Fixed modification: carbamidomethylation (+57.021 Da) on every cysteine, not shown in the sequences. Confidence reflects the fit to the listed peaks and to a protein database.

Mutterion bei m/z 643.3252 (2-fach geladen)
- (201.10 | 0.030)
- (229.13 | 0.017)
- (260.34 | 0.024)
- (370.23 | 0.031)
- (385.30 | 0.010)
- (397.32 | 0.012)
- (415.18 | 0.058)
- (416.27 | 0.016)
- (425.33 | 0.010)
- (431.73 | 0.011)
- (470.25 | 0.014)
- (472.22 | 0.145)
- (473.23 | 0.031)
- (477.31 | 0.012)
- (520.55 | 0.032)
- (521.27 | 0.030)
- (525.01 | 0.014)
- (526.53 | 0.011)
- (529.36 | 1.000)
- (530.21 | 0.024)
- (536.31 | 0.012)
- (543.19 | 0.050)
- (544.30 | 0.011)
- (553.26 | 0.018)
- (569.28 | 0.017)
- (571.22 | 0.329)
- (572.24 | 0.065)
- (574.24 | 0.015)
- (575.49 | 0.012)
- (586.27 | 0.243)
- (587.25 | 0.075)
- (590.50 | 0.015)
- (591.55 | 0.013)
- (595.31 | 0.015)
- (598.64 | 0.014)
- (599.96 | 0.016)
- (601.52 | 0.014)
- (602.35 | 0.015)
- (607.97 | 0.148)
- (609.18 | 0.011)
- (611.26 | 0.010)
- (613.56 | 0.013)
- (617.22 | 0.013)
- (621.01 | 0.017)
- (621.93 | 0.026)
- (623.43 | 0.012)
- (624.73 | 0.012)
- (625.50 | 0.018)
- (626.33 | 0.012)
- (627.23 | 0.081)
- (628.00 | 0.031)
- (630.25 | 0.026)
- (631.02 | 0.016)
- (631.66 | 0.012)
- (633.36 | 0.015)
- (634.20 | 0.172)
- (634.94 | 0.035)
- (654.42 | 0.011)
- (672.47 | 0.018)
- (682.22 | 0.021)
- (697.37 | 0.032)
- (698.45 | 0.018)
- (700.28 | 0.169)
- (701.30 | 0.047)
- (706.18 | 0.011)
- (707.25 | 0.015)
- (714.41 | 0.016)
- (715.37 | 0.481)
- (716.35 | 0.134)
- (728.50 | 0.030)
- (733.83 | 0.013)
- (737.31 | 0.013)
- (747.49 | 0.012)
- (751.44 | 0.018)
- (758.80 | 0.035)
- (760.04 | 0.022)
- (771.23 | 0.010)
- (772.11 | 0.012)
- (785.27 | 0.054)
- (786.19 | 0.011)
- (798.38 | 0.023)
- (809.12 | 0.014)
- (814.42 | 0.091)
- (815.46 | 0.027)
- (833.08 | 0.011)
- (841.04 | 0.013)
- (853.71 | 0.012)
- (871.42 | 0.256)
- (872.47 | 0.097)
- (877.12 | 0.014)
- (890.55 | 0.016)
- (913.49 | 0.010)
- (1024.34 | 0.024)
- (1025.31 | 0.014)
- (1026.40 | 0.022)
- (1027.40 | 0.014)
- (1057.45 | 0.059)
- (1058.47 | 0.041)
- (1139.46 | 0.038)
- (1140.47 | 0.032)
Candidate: DIWGVEPNDIK 99%
Modified residues: none | Calculated mass: 1284.6350 Da | Error: +0.6 ppm | Intensity explained: 72% | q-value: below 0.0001 | Residues whose order the peaks leave open: D1-I2, P7-D9
Assignments: y9++ at 529.36 | y6 at 715.37 | b5 at 571.22 | y8 at 871.42 | y5 at 586.27 | precursor-H2O++ at 634.20 | b6 at 700.28 | b4 at 472.22 | y6 isotope at 716.35 | y8 isotope at 872.47 | y7 at 814.42 | y5 isotope at 587.25 | b5 isotope at 572.24 | y9 at 1057.45 | b3 at 415.18 | b6 isotope at 701.30 | y9 isotope at 1058.47 | b10 at 1139.46 | b10 isotope at 1140.47 | y6-H2O at 697.37 | b4 isotope at 473.23 | a2 at 201.10 | y7 isotope at 815.46 | b9 at 1026.40 | b6-H2O at 682.22 | y6-H2O isotope at 698.45 | b3 isotope at 416.27 | b9 isotope at 1027.40

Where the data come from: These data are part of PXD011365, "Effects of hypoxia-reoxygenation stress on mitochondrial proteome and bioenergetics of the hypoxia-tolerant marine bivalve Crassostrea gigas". Source species: Magallana gigas. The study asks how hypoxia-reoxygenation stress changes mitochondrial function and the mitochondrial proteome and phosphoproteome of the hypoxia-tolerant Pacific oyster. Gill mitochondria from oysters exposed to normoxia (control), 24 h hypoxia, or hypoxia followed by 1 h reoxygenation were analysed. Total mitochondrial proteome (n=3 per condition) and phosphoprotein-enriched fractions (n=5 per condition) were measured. Sample details: material: gill mitochondria; extract: phosphoprotein-enriched mitochondrial proteins. Digestion enzyme: trypsin. Fragment m/z values are accurate only to about 0.5.